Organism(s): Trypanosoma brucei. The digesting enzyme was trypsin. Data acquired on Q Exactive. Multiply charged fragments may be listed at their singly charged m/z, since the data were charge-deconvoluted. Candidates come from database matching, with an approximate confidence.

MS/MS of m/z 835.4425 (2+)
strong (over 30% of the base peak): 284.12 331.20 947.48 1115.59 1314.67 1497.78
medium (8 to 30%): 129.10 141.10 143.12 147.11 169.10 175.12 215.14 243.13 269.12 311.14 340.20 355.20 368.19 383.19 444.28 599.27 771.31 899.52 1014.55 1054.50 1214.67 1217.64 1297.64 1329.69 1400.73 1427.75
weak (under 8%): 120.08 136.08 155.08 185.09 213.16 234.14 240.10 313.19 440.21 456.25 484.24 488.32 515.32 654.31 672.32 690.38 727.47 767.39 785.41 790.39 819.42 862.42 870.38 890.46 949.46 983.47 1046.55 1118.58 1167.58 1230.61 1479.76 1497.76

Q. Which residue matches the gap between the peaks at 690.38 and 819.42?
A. The gap amounts to 129.04; the matching residue is glutamate (E) at residue mass 129.04.

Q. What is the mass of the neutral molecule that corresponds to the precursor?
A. Using (m/z − 1.00728) × 2, the mass is 1668.870 Da.

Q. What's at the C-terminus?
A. Arginine, R.

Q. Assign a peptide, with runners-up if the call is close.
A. ELLPGNVGAESDLLSR (0.98)

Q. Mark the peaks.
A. 1314.67 y13, 947.48 y9, 243.13 b2, 215.14 a2, 269.12 int PGN, 1297.64 y13-17, 1427.75 y14, 368.19 int PGNV, 175.12 y1, 819.42 y7, 1046.55 y10, 690.38 y6, 890.46 y8, 488.32 y4

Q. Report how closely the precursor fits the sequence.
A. The theoretical m/z is 835.4414, which gives an error of +1.3 ppm.